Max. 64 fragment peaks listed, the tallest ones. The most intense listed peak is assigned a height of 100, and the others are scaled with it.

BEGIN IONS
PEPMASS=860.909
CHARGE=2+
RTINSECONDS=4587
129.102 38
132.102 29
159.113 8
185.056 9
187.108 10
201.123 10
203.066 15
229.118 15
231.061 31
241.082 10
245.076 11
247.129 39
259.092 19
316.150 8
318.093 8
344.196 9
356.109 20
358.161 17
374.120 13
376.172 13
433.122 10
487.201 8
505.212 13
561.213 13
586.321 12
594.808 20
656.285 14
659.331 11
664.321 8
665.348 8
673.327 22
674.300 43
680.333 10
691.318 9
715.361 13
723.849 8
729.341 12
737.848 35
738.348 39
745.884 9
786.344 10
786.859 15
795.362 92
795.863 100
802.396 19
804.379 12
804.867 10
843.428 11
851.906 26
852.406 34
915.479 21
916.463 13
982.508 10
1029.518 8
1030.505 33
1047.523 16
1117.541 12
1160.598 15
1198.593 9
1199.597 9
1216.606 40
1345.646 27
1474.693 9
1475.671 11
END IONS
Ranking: {"DDSDKLKLDSVEEDL": 0.99}
PTMs: none
Explained intensity: 80%
Observed mass: 1719.803 Da
Order not shown by the fragments: none
Annotation:
132.102,y1
159.113,int. SV-CO
187.108,int. SV
203.066,a2
229.118,y2-H2O
231.061,b2
241.082,int. EE-H2O
245.076,int. ED
247.129,y2
259.092,int. EE
316.150,int. LDS
318.093,b3
356.109,int. EED-H2O
358.161,y3-H2O
374.120,int. EED
376.172,y3
433.122,b4
487.201,y4-H2O
505.212,y4
561.213,b5
656.285,b6-H2O
664.321,b12-H2O²⁺
673.327,b12²⁺
674.300,b6
691.318,y6
729.341,b13-NH3²⁺
737.848,b13²⁺
738.348,b13²⁺ iso1
745.884,y13²⁺
795.362,b14²⁺
795.863,b14²⁺ iso1
802.396,b7
851.906,parent-H2O²⁺
852.406,parent-H2O²⁺ iso1
915.479,b8
1029.518,y9-H2O
1030.505,b9
1047.523,y9
1117.541,b10
1160.598,y10
1198.593,b11-H2O
1199.597,b11-H2O iso1
1216.606,b11
1345.646,b12
1474.693,b13

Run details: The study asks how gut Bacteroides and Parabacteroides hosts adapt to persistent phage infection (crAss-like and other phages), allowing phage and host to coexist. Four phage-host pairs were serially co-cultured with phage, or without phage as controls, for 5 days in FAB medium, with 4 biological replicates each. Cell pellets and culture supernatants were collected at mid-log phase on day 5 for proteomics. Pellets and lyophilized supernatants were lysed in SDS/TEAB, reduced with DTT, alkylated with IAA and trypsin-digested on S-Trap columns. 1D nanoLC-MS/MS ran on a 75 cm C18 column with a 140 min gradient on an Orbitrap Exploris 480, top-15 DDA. Digested with trypsin. Which instrument and fragmentation? Orbitrap Exploris 480 and HCD.